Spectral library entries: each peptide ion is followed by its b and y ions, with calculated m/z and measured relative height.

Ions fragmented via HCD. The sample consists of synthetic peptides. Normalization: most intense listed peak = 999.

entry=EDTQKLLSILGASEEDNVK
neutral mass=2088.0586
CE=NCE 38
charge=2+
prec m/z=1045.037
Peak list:
    147.113 394 y1
    245.077 525 b2
    246.181 252 y2
    346.124 444 b3
    360.224 545 y3
    474.183 282 b4
    475.251 585 y4
    602.278 172 b5
    604.294 414 y5
    715.362 757 b6
    733.336 282 y6
    820.368 636 y7
    828.446 293 b7
    891.405 232 y8
    948.427 999 y9
    1061.511 767 y10
    1141.646 50 b10
    1174.595 262 y11
    1261.627 596 y12
    1374.711 394 y13
    1487.795 192 y14

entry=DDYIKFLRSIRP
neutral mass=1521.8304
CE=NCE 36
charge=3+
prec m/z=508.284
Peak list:
    116.071 40 y1
    231.061 110 b2
    371.240 40 y6++
    385.256 10 y3
    394.124 60 b3
    444.774 250 y7++
    472.288 50 y4
    508.822 999 y8++
    565.364 799 y9++
    646.896 440 y10++
    704.409 70 y11++

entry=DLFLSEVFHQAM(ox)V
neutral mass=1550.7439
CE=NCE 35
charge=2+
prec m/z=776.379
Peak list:
    229.118 999 b2
    265.122 200 y2
    336.159 24 y3
    376.187 776 b3
    464.217 59 y4
    489.271 94 b4
    576.303 47 b5
    601.276 306 y5
    705.345 24 b6
    748.345 176 y6
    804.414 24 b7
    847.413 106 y7
    976.456 82 y8
    1063.488 317 y9
    1088.541 12 b9
    1176.572 118 y10
    1216.600 24 b10
    1287.637 35 b11
    1323.640 24 y11

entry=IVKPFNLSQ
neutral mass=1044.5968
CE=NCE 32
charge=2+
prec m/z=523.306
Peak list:
    147.076 999 y1
    213.160 280 b2
    234.108 819 y2
    347.193 40 y3
    350.213 30 b6++
    461.235 30 y4
    466.764 100 y8++
    699.419 310 b6
    705.357 270 y6
    812.503 190 b7
    833.452 829 y7
    899.535 90 b8
    932.520 180 y8

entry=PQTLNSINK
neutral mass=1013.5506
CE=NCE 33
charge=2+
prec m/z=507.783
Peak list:
    147.113 210 y1
    226.119 999 b2
    261.156 519 y2
    327.166 230 b3
    374.240 80 y3
    440.250 60 b4
    459.256 20 y8++
    461.272 170 y4
    554.293 60 b5
    575.315 160 y5
    641.325 80 b6
    688.399 140 y6
    754.409 30 b7
    789.446 659 y7
    868.452 20 b8
    917.505 190 y8

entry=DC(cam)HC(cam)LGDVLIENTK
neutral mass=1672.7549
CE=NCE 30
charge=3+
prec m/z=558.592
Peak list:
    147.113 50 y1
    248.160 70 y2
    302.669 70 y5++
    359.211 60 y6++
    362.203 160 y3
    413.124 70 b3
    429.647 190 b7++
    479.181 70 b8++
    491.246 430 y4
    535.723 10 b9++
    573.154 120 b4
    604.330 999 y5
    686.238 110 b5
    717.414 609 y6
    743.260 130 b6
    816.483 60 y7
    858.287 749 b7
    931.509 10 y8
    957.355 460 b8
    988.531 10 y9
    1070.439 90 b9

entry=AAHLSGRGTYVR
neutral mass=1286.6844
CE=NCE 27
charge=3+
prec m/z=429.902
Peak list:
    143.081 47 b2
    175.119 47 y1
    280.140 187 b3
    393.224 31 b4
    404.725 47 y7++
    448.241 484 y8++
    504.783 999 y9++
    573.312 437 y10++
    595.320 31 y5
    608.831 78 y11++

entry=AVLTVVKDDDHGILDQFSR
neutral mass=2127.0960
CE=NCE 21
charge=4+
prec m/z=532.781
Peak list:
    171.113 140 b2
    262.151 32 y2
    284.197 11 b3
    409.219 64 y3
    528.782 43 b10++
    537.278 21 y4
    581.960 11 y15+++
    594.294 11 y10++
    597.312 21 b11++
    615.643 97 y16+++
    652.305 21 y5
    653.337 999 y17+++
    682.364 11 b13++
    686.360 75 y18+++
    765.389 11 y6
    796.420 32 b15++
    860.449 21 b16++

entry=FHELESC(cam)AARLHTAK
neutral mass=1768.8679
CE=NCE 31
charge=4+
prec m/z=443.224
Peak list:
    147.113 360 y1
    218.150 210 y2
    228.632 20 y4++
    285.135 789 b2
    289.843 20 y8+++
    319.198 210 y3
    328.656 60 b5++
    343.187 100 y9+++
    363.224 20 y6++
    398.743 310 y7++
    414.177 819 b3
    434.262 999 y8++
    456.257 60 y4
    514.277 509 y9++
    527.261 420 b4
    541.607 60 y14+++
    557.793 669 y10++
    569.341 20 y5
    601.275 40 b10++
    622.314 170 y11++
    656.304 230 b5
    678.856 20 y12++
    743.336 80 b6
    867.516 30 y8

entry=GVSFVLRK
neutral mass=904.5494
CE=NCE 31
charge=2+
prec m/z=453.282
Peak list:
    147.113 20 y1
    157.097 340 b2
    244.129 110 b3
    258.187 20 y4++
    303.214 50 y2
    331.721 100 y5++
    375.237 470 y6++
    380.229 10 b7++
    391.198 20 b4
    416.298 230 y3
    424.771 30 y7++
    515.366 470 y4
    603.350 50 b6
    662.435 300 y5
    749.467 999 y6
    759.451 30 b7

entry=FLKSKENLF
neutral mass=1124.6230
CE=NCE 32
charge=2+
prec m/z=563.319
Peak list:
    166.086 230 y1
    261.160 230 b2
    279.170 140 y2
    389.255 20 b3
    424.237 90 b7++
    433.243 360 y7++
    476.287 50 b4
    480.779 150 b8++
    489.785 210 y8++
    522.256 10 y4
    604.382 30 b5
    650.351 90 y5
    733.424 50 b6
    737.383 539 y6
    847.467 200 b7
    865.478 999 y7
    960.551 70 b8
    978.562 90 y8